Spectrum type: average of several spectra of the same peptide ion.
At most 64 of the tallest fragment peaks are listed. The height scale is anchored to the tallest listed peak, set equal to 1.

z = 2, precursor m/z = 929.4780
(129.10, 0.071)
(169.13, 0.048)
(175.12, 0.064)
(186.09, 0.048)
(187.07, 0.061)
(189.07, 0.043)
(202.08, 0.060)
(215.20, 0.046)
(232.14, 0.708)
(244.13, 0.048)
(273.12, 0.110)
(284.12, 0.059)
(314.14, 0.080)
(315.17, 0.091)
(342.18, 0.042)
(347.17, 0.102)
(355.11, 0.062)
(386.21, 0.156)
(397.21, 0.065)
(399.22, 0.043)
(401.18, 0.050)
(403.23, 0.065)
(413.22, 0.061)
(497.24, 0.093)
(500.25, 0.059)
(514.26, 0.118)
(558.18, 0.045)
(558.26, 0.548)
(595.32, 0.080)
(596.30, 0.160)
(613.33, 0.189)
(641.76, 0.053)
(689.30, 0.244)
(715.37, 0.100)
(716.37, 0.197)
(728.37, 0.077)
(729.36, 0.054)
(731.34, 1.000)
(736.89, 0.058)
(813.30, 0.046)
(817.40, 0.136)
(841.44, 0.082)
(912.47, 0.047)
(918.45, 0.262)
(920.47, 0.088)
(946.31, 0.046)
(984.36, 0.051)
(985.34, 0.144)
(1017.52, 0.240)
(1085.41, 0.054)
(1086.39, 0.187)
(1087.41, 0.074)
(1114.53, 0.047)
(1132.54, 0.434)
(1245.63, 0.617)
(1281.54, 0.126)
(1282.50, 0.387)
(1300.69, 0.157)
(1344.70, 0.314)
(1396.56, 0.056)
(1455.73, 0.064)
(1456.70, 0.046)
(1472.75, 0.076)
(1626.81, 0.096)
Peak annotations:
- 175.12: y1
- 186.09: internal-NA
- 202.08: internal-SN
- 232.14: y2
- 273.12: internal-SNA
- 314.14: internal-NAQ
- 315.17: b3
- 347.17: y3
- 386.21: b4
- 401.18: internal-SNAQ
- 413.22: internal-NAQV
- 497.24: b5-NH3
- 514.26: b5
- 558.26: y5
- 595.32: b6-H2O
- 596.30: b6-NH3
- 613.33: b6
- 689.30: y6
- 728.37: y13-NH3^2
- 817.40: y7
- 841.44: b8
- 918.45: y8
- 920.47: parent-H2O^2
- 1017.52: y9
- 1114.53: y10-H2O
- 1132.54: y10
- 1245.63: y11
- 1300.69: b12
- 1344.70: y12
- 1455.73: y13-NH3
- 1472.75: y13
- 1626.81: b15
Matches:
  LSNAQVIDVTKMPNN[+0.9840]GR 0.99
Elemental formula: C77H132N24O27S; Monoisotopic mass: 1856.9414 Da; Matched intensity: 62%; From protein: Transcription elongation factor GreA (greA, P0A6W5); Residues: 69-85; Species: Escherichia coli; Stretches of unproven order: L1-N3, P13-N14

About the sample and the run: The sample under study is from Escherichia coli. Acquired with HCD fragmentation.